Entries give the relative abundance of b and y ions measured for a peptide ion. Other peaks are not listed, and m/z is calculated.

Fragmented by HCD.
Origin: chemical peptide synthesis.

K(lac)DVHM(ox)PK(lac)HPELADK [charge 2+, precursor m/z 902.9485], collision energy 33
* 147.113 <1003> y1
* 262.140 <1803> y2
* 316.150 <2583> b2
* 333.177 <2844> y3
* 415.219 <2576> b3
* 446.261 <3096> y4
* 552.278 <5532> b4
* 567.274 <513> b8^2
* 575.304 <582> y5
* 627.313 <274> y10^2
* 672.356 <10000> y6
* 680.322 <1685> b10^2
* 695.843 <876> y11^2
* 699.313 <3491> b5
* 736.864 <983> b11^2
* 745.377 <1392> y12^2
* 772.382 <1114> b12^2
* 809.415 <2344> y7
* 829.896 <1284> b13^2
* 996.482 <1012> b7
* 1009.531 <402> y8
* 1106.584 <9277> y9
* 1133.541 <2155> b8
* 1253.620 <1274> y10
* 1359.636 <415> b10

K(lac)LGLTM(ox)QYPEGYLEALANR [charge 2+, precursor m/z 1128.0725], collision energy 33
* 175.119 <919> y1
* 289.162 <482> y2
* 314.207 <1132> b2
* 360.199 <1027> y3
* 371.229 <3071> b3
* 473.283 <731> y4
* 484.313 <381> b4
* 544.320 <1592> y5
* 585.361 <253> b5
* 616.817 <113> y11^2
* 673.363 <694> y6
* 732.396 <182> b6
* 786.447 <785> y7
* 860.455 <280> b7
* 949.510 <337> y8
* 1006.532 <1599> y9
* 1023.518 <316> b8
* 1120.571 <102> b9
* 1135.574 <401> y10
* 1232.627 <10000> y11
* 1395.690 <2479> y12
* 1523.749 <926> y13
* 1670.784 <208> y14
* 1771.832 <331> y15
* 1941.938 <84> y17

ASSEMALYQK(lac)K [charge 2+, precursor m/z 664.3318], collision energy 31
* 147.113 <10000> y1
* 159.076 <2095> b2
* 347.229 <2400> y2
* 375.151 <574> b4
* 376.221 <538> y5^2
* 475.287 <3826> y3
* 638.351 <2795> y4
* 751.435 <2642> y5
* 822.472 <3384> y6
* 853.376 <59> b8
* 953.512 <2905> y7
* 1082.555 <782> y8
* 1169.587 <462> y9

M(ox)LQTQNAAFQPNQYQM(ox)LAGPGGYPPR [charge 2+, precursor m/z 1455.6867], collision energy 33
* 175.119 <2969> y1
* 261.127 <2084> b2
* 369.224 <10000> y3
* 389.185 <2561> b3
* 743.383 <2429> y7
* 800.405 <7129> y8
* 871.442 <3452> y9
* 984.526 <2294> y10
* 1761.838 <3354> y16

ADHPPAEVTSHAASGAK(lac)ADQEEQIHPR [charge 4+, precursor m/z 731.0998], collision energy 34
* 175.119 <3127> y1
* 187.071 <455> b2
* 205.119 <629> y3^2
* 272.172 <10000> y2
* 324.130 <6587> b3
* 390.212 <203> y6^2
* 409.231 <4580> y3
* 421.183 <619> b4
* 518.762 <358> y8^2
* 522.315 <2253> y4
* 567.273 <316> b17^3
* 571.765 <1119> b11^2
* 576.276 <673> y9^2
* 589.273 <644> b6
* 607.283 <1538> b12^2
* 611.794 <352> y10^2
* 629.294 <176> b19^3
* 642.802 <997> b13^2
* 650.373 <2383> y5
* 686.318 <715> b14^2
* 711.852 <418> y11^2
* 714.829 <1052> b15^2
* 714.994 <199> b21^3
* 718.315 <718> b7
* 750.347 <2388> b16^2
* 779.416 <3945> y6
* 817.384 <421> b8
* 819.398 <1039> y14^2
* 834.405 <446> y23^3
* 850.405 <2375> b17^2
* 854.916 <800> y15^2
* 866.756 <1332> y24^3
* 885.924 <1271> b18^2
* 890.435 <1550> y16^2
* 908.458 <3601> y7
* 918.432 <465> b9
* 943.437 <1498> b19^2
* 958.964 <266> y17^2
* 1005.464 <578> b10
* 1007.467 <445> b20^2
* 1071.988 <515> b21^2
* 1102.538 <311> y20^2
* 1136.509 <264> b22^2
* 1142.522 <391> b11
* 1151.544 <2896> y9
* 1200.539 <539> b23^2
* 1213.560 <270> b12
* 1222.581 <2362> y10
* 1284.597 <345> b13
* 1422.697 <421> y11
* 1499.687 <301> b16
* 1550.756 <293> y13
* 1708.825 <219> y15

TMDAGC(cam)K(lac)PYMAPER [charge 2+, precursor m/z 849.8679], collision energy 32
* 175.119 <2888> y1
* 233.095 <2474> b2
* 304.162 <735> y2
* 348.122 <3320> b3
* 401.214 <4141> y3
* 419.159 <767> b4
* 472.251 <2117> y4
* 476.181 <284> b5
* 532.266 <580> y8^2
* 603.292 <1544> y5
* 649.764 <381> b11^2
* 676.310 <162> y11^2
* 762.812 <510> b13^2
* 766.355 <1166> y6
* 836.328 <115> b7
* 863.408 <10000> y7
* 933.380 <270> b8
* 1063.524 <2698> y8
* 1280.576 <1279> y10
* 1466.640 <396> y12

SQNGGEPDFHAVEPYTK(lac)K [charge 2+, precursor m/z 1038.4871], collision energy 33
* 147.113 <2235> y1
* 216.098 <4824> b2
* 330.141 <1620> b3
* 347.229 <6274> y2
* 444.184 <711> b5
* 448.277 <4526> y3
* 573.226 <654> b6
* 611.340 <742> y4
* 646.338 <530> y10^2
* 708.393 <10000> y5
* 752.378 <787> y12^2
* 837.435 <2407> y6
* 936.504 <1392> y7
* 1007.541 <2339> y8
* 1069.433 <1431> b10
* 1140.470 <1248> b11
* 1144.600 <1055> y9
* 1239.539 <1008> b12
* 1291.668 <974> y10
* 1368.582 <1418> b13
* 1503.748 <1831> y12
* 1729.745 <496> b16

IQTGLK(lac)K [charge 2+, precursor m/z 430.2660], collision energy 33
* 147.113 <1974> y1
* 242.150 <2583> b2
* 259.171 <174> y4^2
* 309.695 <155> y5^2
* 343.198 <181> b3
* 347.229 <7437> y2
* 357.213 <77> b6^2
* 400.219 <575> b4
* 460.313 <1515> y3
* 517.334 <3464> y4
* 618.382 <10000> y5
* 713.419 <121> b6
* 746.441 <1913> y6

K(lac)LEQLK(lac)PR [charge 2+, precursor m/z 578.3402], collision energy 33
* 175.119 <598> y1
* 272.172 <2886> y2
* 286.158 <54> b4^2
* 314.207 <1802> b2
* 443.250 <1218> b3
* 472.288 <1982> y3
* 571.309 <450> b4
* 585.372 <1897> y4
* 684.393 <290> b5
* 713.430 <2800> y5
* 842.473 <10000> y6
* 884.509 <129> b6
* 955.557 <3225> y7

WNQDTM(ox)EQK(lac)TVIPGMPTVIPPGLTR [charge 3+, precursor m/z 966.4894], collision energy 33
* 175.119 <839> y1
* 272.166 <345> y5^2
* 276.167 <103> y2
* 301.130 <402> b2
* 320.692 <602> y6^2
* 429.188 <261> b3
* 446.272 <192> y4
* 525.819 <591> y10^2
* 543.325 <621> y5
* 544.215 <340> b4
* 625.261 <742> b9^2
* 640.378 <8589> y6
* 645.263 <358> b5
* 668.376 <1058> y13^2
* 675.785 <275> b10^2
* 724.918 <169> y14^2
* 753.462 <2324> y7
* 792.298 <264> b6
* 852.530 <1122> y8
* 921.341 <539> b7
* 953.578 <967> y9
* 1049.399 <969> b8
* 1050.631 <10000> y10
* 1181.671 <284> y11
* 1238.693 <927> y12
* 1249.515 <370> b9
* 1335.745 <8638> y13
* 1350.563 <285> b10
* 1448.829 <651> y14
* 1449.631 <294> b11
* 1562.716 <221> b12

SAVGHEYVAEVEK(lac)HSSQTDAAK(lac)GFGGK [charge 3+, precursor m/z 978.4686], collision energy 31
* 131.081 <707> y3^2
* 147.113 <6699> y1
* 204.134 <467> y2
* 261.156 <4766> y3
* 315.166 <1580> b4
* 408.224 <2761> y4
* 452.225 <3633> b5
* 465.246 <10000> y5
* 522.243 <7031> b10^2
* 581.268 <4517> b6
* 665.362 <2893> y6
* 731.850 <1277> y14^2
* 744.331 <3772> b7
* 804.886 <1693> b14^2
* 807.436 <2004> y8
* 831.908 <1903> y15^2
* 843.400 <1670> b8
* 848.402 <1238> b15^2
* 914.437 <5542> b9
* 922.463 <812> y9
* 955.948 <1199> b17^2
* 1046.003 <1650> y19^2
* 1063.985 <5557> b19^2
* 1095.537 <3628> y20^2
* 1099.503 <868> b20^2
* 1135.022 <1626> b21^2
* 1177.069 <1461> y21^2
* 1238.601 <2007> y12
* 1271.590 <402> b12
* 1310.120 <4258> y23^2
* 1325.633 <3584> y13
* 1338.630 <294> y24^2
* 1423.683 <1302> y26^2